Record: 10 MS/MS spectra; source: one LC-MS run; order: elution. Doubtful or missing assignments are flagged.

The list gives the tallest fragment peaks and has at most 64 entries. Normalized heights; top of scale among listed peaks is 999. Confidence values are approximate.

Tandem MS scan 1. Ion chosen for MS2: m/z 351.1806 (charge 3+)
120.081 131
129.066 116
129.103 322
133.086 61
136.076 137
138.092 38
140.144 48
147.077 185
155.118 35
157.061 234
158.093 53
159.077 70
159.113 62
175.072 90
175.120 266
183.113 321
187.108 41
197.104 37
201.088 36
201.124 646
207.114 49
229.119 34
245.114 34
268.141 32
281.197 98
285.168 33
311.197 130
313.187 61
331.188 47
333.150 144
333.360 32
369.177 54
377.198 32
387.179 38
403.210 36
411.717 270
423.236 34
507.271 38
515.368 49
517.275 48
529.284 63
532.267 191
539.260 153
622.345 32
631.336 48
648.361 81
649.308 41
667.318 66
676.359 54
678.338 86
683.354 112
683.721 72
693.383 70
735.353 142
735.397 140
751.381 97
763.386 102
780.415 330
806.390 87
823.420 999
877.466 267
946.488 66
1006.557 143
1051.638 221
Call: DIAGRYSNR (0.85)
What each peak is: [(175.12, "y1"), (539.26, "y4"), (823.42, "y7"), (229.12, "b2"), (158.09, "y1-17"), (678.34, "y5-17"), (735.35, "y6-17"), (806.39, "y7-17"), (403.21, "y7-18^2+"), (201.12, "a2"), (285.17, "int AGR"), (377.20, "int GRY"), (136.08, "imm. Y")]

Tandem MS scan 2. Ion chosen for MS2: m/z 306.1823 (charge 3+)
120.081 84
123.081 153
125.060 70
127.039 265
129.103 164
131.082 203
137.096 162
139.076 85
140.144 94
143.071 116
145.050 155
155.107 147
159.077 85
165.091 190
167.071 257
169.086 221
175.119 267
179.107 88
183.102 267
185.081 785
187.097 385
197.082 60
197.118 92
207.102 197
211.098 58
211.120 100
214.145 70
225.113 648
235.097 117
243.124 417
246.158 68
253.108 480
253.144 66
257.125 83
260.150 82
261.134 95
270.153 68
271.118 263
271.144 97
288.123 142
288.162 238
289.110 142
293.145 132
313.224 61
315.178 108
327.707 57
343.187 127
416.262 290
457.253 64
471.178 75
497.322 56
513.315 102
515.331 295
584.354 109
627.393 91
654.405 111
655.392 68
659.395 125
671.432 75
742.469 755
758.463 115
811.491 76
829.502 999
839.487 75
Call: SSARVGLAR (0.99)
What each peak is: [(175.12, "y1"), (246.16, "y2"), (416.26, "y4"), (515.33, "y5"), (671.43, "y6"), (742.47, "y7"), (829.50, "y8"), (654.41, "y6-17"), (327.71, "y6-17^2+"), (811.49, "y8-18"), (271.14, "b6-17^2+"), (315.18, "int SAR")]

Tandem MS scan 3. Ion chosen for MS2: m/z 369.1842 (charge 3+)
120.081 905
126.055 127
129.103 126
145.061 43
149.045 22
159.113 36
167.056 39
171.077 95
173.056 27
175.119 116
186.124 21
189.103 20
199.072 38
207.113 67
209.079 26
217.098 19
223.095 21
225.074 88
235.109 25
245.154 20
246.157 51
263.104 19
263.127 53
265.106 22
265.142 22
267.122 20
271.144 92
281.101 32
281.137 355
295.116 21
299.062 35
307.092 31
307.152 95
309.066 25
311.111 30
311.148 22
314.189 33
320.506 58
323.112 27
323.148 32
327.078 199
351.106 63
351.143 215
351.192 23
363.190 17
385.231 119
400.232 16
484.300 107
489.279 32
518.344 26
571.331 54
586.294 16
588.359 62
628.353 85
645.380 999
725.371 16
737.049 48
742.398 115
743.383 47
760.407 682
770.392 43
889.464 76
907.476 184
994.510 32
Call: unassigned

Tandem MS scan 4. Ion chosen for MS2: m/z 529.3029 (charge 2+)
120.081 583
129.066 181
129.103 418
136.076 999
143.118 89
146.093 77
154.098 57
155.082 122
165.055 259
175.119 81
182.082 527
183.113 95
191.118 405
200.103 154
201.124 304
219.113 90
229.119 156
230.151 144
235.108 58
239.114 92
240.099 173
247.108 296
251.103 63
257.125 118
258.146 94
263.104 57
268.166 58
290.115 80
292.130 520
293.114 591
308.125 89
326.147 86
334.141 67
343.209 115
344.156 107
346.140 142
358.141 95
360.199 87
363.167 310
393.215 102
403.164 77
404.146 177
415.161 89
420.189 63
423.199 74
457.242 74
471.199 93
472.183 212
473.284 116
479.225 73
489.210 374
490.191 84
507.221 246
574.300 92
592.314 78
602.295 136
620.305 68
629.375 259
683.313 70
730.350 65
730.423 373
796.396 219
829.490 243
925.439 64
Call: EVVTGVIGQR (0.90)
What each peak is: [(175.12, "y1"), (360.20, "y3"), (473.28, "y4"), (629.38, "y6"), (730.42, "y7"), (829.49, "y8"), (229.12, "b2"), (201.12, "a2")]

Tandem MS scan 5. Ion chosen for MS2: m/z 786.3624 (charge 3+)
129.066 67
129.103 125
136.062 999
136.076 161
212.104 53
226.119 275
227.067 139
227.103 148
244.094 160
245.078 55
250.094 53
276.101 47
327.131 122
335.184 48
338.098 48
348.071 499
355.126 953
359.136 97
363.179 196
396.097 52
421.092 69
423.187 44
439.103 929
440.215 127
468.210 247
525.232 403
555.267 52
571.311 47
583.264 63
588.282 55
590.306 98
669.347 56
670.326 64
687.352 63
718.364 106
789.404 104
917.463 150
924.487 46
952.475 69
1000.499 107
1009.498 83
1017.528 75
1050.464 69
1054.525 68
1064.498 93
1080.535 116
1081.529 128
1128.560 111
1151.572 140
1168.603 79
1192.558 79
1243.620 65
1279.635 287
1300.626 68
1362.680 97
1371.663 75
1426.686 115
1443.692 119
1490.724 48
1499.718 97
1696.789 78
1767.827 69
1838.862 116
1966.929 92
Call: (pyro)-QDQLGYPQHPGLNAHGAAQM(ox)QP (0.90)
What each peak is: [(227.07, "b2"), (355.13, "b3"), (468.21, "b4"), (525.23, "b5"), (1050.46, "b9"), (1696.79, "b16"), (1767.83, "b17"), (1838.86, "b18"), (1966.93, "b19"), (226.12, "y2-18"), (227.10, "y2-17"), (1243.62, "y13-64"), (338.10, "b3-17"), (327.13, "a3"), (440.22, "a4"), (363.18, "int PQH"), (590.31, "int PGLNAH"), (136.08, "imm. Y")]

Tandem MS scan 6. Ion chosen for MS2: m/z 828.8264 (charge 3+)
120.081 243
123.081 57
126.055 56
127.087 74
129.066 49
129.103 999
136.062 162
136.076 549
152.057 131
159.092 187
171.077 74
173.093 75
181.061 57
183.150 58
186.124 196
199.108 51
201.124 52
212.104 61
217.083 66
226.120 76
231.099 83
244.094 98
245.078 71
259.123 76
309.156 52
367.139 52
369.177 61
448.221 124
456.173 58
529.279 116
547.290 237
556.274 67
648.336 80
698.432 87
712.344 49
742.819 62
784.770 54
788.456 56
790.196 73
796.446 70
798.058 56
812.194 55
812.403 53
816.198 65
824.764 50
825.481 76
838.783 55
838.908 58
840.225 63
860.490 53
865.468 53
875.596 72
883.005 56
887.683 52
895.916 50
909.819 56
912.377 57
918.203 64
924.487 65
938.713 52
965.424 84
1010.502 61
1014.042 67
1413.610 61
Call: no reliable match

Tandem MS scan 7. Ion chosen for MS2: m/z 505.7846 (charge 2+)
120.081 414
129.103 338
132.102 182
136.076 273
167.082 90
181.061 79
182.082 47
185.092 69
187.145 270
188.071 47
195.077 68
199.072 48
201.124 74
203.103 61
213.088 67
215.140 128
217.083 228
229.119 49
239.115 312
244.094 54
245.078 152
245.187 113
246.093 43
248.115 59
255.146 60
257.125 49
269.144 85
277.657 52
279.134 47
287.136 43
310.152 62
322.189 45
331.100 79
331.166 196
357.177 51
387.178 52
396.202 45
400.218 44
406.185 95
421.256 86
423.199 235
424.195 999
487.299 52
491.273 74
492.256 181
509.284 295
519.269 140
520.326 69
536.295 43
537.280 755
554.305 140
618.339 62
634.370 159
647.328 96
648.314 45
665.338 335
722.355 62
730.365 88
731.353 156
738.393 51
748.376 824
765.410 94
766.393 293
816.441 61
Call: HTANIQTLI (0.98)
What each peak is: [(132.10, "y1"), (245.19, "y2"), (239.12, "b2"), (310.15, "b3"), (424.20, "b4"), (537.28, "b5"), (269.14, "b5^2+"), (665.34, "b6"), (766.39, "b7"), (406.19, "b4-18"), (519.27, "b5-18"), (647.33, "b6-18"), (648.31, "b6-17"), (748.38, "b7-18"), (396.20, "a4"), (509.28, "a5"), (738.39, "a7"), (187.15, "int TL-28"), (215.14, "int TL"), (287.14, "int TAN"), (400.22, "int TANI")]

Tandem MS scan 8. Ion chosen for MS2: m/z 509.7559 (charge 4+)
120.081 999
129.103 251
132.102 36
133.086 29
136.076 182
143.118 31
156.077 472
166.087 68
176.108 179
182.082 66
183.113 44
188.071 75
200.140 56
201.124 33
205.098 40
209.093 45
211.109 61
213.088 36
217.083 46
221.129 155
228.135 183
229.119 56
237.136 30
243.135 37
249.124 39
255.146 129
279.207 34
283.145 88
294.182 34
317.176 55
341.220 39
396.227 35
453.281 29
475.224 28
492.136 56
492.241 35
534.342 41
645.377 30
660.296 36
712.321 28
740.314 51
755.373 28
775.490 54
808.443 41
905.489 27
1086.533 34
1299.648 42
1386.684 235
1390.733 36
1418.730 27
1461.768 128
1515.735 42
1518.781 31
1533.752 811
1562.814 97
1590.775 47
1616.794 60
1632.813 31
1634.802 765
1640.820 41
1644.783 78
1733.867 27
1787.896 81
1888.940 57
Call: unidentified

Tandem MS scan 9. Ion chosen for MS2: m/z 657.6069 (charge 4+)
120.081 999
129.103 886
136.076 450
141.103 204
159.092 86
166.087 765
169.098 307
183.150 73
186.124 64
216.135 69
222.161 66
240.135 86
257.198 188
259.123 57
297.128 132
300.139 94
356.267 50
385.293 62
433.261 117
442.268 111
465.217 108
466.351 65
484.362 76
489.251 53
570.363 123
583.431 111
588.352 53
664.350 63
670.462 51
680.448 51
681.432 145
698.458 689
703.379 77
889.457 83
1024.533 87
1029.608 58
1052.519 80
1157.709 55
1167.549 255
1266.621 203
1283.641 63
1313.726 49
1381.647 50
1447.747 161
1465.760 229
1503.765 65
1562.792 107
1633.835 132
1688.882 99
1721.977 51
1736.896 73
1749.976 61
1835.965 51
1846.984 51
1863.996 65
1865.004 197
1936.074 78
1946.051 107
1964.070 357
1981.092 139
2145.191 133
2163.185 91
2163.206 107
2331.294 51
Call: no confident match

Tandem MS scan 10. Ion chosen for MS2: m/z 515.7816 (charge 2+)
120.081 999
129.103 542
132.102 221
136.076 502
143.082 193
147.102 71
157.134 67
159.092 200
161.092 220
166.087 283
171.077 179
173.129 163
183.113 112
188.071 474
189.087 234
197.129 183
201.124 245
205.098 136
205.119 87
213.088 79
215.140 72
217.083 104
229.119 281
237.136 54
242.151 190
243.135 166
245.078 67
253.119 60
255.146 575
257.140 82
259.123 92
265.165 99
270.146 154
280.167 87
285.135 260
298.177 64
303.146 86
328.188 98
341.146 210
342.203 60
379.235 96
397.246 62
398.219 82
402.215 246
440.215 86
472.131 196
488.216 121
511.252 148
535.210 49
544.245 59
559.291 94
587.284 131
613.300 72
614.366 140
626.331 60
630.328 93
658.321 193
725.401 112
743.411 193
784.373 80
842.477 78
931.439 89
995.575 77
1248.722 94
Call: STVEVIFHV (0.95)
What each peak is: [(255.15, "y2"), (402.22, "y3"), (614.37, "y5"), (743.41, "y6"), (842.48, "y7"), (189.09, "b2"), (237.14, "y2-18"), (725.40, "y6-18"), (171.08, "b2-18"), (270.15, "b3-18"), (161.09, "a2"), (328.19, "int VEV"), (342.20, "int EVI"), (398.22, "int IFH"), (120.08, "imm. F")]

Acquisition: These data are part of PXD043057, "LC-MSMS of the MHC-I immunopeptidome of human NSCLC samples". The origin of the sample is Homo sapiens. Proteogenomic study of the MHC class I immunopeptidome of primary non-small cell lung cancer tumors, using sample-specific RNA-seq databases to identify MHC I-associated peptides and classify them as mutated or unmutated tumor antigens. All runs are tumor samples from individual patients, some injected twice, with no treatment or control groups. Recorded for this sample: material: lung tumor tissue; clinical group: non-small cell lung carcinoma; extract: MHC class I immunoprecipitation (W6/32), eluted peptides. Which protease was used? None; the peptides were measured undigested. Run on orbitrap.